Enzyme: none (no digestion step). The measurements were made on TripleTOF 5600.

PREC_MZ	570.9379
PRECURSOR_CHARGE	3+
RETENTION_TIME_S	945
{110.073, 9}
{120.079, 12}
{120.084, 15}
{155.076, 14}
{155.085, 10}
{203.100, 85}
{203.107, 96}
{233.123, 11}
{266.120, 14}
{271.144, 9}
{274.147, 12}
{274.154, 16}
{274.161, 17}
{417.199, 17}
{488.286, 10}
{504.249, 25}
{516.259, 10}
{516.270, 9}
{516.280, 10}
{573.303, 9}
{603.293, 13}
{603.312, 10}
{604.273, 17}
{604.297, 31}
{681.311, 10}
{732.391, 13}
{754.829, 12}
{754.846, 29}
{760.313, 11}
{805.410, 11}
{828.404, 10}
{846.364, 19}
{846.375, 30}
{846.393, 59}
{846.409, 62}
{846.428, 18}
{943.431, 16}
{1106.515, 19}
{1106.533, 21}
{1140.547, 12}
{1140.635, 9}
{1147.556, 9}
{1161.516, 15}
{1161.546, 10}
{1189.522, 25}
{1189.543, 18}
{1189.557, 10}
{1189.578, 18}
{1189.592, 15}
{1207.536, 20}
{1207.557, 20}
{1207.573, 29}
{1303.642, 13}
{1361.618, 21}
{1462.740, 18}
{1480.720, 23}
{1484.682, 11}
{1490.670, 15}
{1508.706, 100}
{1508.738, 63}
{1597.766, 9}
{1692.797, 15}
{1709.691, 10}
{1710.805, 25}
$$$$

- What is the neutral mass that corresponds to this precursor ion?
  Evaluating 3 × (m/z − 1.00728) gives 1709.792 Da.

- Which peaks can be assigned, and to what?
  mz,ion
203.100,y2 +PS
504.249,y5 +PGF
266.120,b3 +GHA
516.270,b5 +HL
573.303,b6 +G
846.393,b9 +TGD
943.431,b10 +P
1106.515,b11 +Y
1207.557,b12 +T
604.273,b12^2+
1361.618,b14 +PG
681.311,b14^2+
1508.706,b15 +F
754.846,b15^2+
828.404,b9-H2O
1189.543,b12-H2O
1490.670,b15-H2O
1710.805,p
110.073,imm(H)
120.079,imm(F)

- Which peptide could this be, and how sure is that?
  GHAHLGTGDPYTPGFPS
ID confidence: very strong

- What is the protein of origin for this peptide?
  Transferrin receptor protein 1 (TFRC, P02786), residues 299 to 315.

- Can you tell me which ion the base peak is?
  m/z 1508.706 is assigned as b15, that is, the first 15 residues (GHAHLGTGDPYTPGF), charge 1+.

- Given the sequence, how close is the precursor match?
  The expected m/z is 570.9339, making the error +7.1 ppm.

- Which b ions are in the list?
  b3, b5, b6, b9, b10, b11, b12, b14 and b15.